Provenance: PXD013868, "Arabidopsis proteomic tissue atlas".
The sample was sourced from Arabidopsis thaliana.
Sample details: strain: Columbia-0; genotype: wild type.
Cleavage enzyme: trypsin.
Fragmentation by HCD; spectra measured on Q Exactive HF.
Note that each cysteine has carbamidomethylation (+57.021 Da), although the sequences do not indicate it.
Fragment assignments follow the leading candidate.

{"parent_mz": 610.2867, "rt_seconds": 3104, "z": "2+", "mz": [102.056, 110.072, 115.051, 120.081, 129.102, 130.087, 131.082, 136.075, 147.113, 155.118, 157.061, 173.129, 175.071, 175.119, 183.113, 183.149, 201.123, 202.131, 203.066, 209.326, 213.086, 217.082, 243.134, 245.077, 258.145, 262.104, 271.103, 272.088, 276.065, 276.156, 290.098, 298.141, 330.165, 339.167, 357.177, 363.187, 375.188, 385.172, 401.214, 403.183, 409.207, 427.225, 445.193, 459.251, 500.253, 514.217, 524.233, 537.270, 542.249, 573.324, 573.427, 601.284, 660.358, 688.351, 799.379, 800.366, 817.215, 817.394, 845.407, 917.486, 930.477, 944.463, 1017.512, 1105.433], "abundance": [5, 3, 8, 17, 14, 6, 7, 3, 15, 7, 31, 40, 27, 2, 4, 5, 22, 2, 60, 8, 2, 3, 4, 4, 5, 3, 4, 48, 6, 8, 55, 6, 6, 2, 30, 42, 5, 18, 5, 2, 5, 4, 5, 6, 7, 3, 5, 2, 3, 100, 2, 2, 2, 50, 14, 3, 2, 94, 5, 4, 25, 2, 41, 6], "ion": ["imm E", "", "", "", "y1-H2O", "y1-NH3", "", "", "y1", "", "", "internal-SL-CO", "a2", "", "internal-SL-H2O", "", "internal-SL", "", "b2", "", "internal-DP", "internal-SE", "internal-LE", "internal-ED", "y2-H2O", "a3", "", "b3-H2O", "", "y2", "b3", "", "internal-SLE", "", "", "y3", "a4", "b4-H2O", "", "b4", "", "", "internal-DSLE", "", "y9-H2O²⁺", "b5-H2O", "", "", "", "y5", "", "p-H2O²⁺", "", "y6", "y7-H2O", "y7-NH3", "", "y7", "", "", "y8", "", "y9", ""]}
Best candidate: SDSLEDPISEK - 99%
PTMs: none | Chemical formula: C50H82N12O23 | Theoretical neutral mass: 1218.5616 Da | Precursor error: -2.2 ppm | Matched intensity: 79% | Cleavages seen: 8 of 10 | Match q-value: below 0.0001 | Precursor neutral mass: 1218.559 Da